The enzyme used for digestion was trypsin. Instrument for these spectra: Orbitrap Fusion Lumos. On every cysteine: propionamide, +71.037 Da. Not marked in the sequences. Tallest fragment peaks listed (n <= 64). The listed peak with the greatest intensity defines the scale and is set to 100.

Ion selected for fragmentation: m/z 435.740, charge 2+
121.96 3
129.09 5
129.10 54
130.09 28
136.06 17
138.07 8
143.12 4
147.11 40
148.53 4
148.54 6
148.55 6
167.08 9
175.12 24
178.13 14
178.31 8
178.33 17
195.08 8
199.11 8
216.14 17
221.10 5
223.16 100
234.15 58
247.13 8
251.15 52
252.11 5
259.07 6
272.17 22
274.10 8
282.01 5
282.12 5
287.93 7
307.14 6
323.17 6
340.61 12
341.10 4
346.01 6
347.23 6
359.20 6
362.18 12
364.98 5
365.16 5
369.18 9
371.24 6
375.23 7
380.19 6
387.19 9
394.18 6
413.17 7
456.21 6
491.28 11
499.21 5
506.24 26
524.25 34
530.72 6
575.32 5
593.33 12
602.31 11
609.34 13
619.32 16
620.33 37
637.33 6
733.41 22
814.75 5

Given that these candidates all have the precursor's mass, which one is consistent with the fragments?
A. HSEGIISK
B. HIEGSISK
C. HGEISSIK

Best fit: B
Per candidate, the matched b and y ions number 6 for A, 10 for B and 4 for C.

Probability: 99%
Ion assignments: 147.11 y1; 234.15 y2; 347.23 y3; 491.28 y5; 620.33 y6; 733.41 y7; 251.15 b2; 380.19 b3; 524.25 b5; 637.33 b6; 129.10 y1-H2O; 130.09 y1-NH3; 216.14 y2-H2O; 602.31 y6-H2O; 362.18 b3-H2O; 506.24 b5-H2O; 619.32 b6-H2O; 223.16 a2; 609.34 a6; 274.10 internal-EGS; 387.19 internal-IEGS